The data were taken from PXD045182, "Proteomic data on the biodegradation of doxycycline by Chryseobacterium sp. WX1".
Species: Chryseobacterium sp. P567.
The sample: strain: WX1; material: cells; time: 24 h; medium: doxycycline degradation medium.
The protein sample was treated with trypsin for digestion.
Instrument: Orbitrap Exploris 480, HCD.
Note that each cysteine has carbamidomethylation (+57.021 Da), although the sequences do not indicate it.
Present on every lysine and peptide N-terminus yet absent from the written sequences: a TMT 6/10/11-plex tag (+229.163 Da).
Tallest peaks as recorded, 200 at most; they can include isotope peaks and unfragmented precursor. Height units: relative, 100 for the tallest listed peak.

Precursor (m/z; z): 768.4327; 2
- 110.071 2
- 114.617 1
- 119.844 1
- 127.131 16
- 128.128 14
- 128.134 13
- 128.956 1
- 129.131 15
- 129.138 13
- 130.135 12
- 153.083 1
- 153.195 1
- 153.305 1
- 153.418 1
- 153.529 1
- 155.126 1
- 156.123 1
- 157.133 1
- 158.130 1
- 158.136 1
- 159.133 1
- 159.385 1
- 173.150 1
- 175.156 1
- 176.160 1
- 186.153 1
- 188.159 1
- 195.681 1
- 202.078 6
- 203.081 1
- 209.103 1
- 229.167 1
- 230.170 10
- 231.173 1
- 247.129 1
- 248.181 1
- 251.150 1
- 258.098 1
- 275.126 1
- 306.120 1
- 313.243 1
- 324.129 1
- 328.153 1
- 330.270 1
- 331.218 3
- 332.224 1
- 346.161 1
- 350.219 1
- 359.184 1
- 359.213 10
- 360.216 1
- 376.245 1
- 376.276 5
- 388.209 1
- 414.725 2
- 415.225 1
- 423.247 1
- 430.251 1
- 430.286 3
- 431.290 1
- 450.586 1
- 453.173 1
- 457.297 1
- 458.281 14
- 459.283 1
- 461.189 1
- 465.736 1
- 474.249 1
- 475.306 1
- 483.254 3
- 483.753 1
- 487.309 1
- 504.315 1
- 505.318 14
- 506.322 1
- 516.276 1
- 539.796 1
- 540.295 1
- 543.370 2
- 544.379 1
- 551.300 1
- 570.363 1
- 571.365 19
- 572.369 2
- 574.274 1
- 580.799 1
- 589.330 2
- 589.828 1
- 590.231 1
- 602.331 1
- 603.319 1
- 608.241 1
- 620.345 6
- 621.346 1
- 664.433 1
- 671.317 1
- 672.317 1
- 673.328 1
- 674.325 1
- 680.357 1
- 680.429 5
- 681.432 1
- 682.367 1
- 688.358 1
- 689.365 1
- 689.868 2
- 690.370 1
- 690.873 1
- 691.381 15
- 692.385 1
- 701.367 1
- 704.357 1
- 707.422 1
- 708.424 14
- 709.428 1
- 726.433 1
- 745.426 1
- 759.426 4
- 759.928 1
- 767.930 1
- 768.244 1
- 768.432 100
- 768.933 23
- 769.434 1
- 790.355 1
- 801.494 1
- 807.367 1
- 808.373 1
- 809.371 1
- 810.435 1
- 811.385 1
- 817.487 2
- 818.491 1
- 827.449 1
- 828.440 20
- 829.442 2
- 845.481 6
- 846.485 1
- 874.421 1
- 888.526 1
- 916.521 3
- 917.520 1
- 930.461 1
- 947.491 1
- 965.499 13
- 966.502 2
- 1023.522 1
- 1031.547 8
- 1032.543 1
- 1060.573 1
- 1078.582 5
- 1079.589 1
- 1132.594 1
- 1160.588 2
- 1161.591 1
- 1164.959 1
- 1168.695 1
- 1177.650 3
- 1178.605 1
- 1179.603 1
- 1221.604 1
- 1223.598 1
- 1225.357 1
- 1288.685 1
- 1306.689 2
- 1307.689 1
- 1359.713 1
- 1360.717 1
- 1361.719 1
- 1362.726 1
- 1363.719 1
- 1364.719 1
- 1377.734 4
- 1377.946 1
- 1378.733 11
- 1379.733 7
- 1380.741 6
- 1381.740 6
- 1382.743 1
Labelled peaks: 768.432 is p++ | 768.933 is p++ iso1 | 828.440 is y5 | 571.365 is b3 | 127.131 is tag reporter | 691.381 is y4 | 129.131 is tag reporter | 458.281 is b2 | 505.318 is y2 | 708.424 is b4 | 128.128 is tag reporter | 129.138 is tag reporter | 128.134 is tag reporter | 965.499 is y6 | 130.135 is tag reporter | 359.213 is b1 | 230.170 is whole tag | 1031.547 is b7 | 620.345 is y3 | 845.481 is b5 | 680.429 is a4 | 376.276 is y1 | 1078.582 is y7 | 759.426 is p-H2O++ | 1177.650 is y8 | 430.286 is a2 | 483.254 is y6++ | 916.521 is b6 | 331.218 is a1 | 829.442 is y5 iso1 | 1160.588 is b8 | 817.487 is a5 | 543.370 is a3 | 110.071 is immonium H | 414.725 is y5++ | 966.502 is y6 iso1 | 572.369 is b3 iso1 | 589.330 is y8++ | 709.428 is b4 iso1 | 692.385 is y4 iso1 | 1032.543 is b7 iso1 | 275.126 is internal HH | 1079.589 is y7 iso1 | 459.283 is b2 iso1 | 506.322 is y2 iso1 | 759.928 is p-H2O++ iso1 | 539.796 is y7++ | 621.346 is y3 iso1 | 846.485 is b5 iso1 | 487.309 is y2-H2O | 350.219 is internal VLH | 516.276 is b7++ | 947.491 is y6-H2O | 209.103 is internal HA | 681.432 is a4 iso1 | 769.434 is p++ iso2 | 324.129 is internal HAD | 917.520 is b6 iso1 | 1161.591 is b8 iso1 | 388.209 is internal LHH | 603.319 is y3-NH3 | 474.249 is y6-H2O++ | 423.247 is b5++ | 251.150 is internal LH | 415.225 is y5++ iso1 | 453.173 is internal HADE | 247.129 is internal HH-CO | 589.828 is y8++ iso1 | 231.173 is whole tag iso1 | 1132.594 is a8 | 810.435 is y5-H2O | 461.189 is internal HHAD | 360.216 is b1 iso1 | 540.295 is y7++ iso1 | 818.491 is a5 iso1 | 888.526 is a6 | 483.753 is y6++ iso1 | 431.290 is a2 iso1 | 602.331 is y3-H2O | 1060.573 is y7-H2O | 346.161 is internal HHA | 332.224 is a1 iso1 | 580.799 is b8++
Leading candidate: EVLHHADEK
Probability: 0.99
Chemical formula: C62[13C]8H112N16[15N]2O20 | Calculated mass: 1534.8509 Da | Precursor mass error: -0.1 ppm | Cleavages seen: 8 of 8 | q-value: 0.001 | From protein: 23S rRNA (Guanosine(2251)-2'-O)-methyltransferase RlmB (rlmB, A0A411DJB4) | Location: 205-213 | Precursor neutral mass: 1534.851 Da | Order not shown by the fragments: none